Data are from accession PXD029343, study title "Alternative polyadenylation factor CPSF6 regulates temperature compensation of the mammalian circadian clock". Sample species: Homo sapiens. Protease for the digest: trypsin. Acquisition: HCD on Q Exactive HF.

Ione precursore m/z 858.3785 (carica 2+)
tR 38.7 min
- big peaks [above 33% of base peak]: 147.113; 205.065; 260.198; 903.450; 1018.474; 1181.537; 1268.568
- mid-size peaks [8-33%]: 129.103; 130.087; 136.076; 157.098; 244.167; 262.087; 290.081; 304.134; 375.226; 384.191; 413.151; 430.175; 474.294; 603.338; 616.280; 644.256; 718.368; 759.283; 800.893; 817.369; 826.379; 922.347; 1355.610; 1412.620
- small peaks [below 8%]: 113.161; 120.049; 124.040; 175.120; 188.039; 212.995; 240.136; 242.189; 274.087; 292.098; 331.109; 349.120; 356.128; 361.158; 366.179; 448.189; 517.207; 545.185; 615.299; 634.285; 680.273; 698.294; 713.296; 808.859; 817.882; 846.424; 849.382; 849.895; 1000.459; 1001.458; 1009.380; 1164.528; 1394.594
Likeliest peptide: VGM(ox)GSSYN(deam)GQDEVDIK (prob. 0.99)
Chemical formula: C70H110N18O30S
Error: +4.0 ppm
Matched intensity: 75%
Backbone bonds with an ion: 14 of 15
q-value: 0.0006
Species: Homo sapiens
Precursor neutral mass: 1714.742 Da
Stretches of unproven order: V1-G2
Fragment annotation:
  1018.47 y9
  260.20 y2
  147.11 y1
  1181.54 y10
  1268.57 y11
  903.45 y8
  205.07 int GM(ox)
  375.23 y3
  1412.62 y13
  129.10 a2
  603.34 y5
  474.29 y4
  718.37 y6
  130.09 y1-NH3
  304.13 b3
  1355.61 y12
  826.38 prec-CH4SO²⁺
  262.09 int GM(ox)G
  157.10 b2
  430.18 b5-H2O
  136.08 Imm-Y
  384.19 b5-CH4SO
  517.21 b6-H2O
  680.27 b7-H2O
  349.12 int GM(ox)GS
  242.19 y2-H2O
  292.10 int M(ox)GS
  846.42 y7
  240.14 b3-CH4SO
  448.19 b5
  361.16 b4
  849.38 prec-H2O²⁺
  274.09 int M(ox)GS-H2O
  1000.46 y9-H2O
  634.29 b7-CH4SO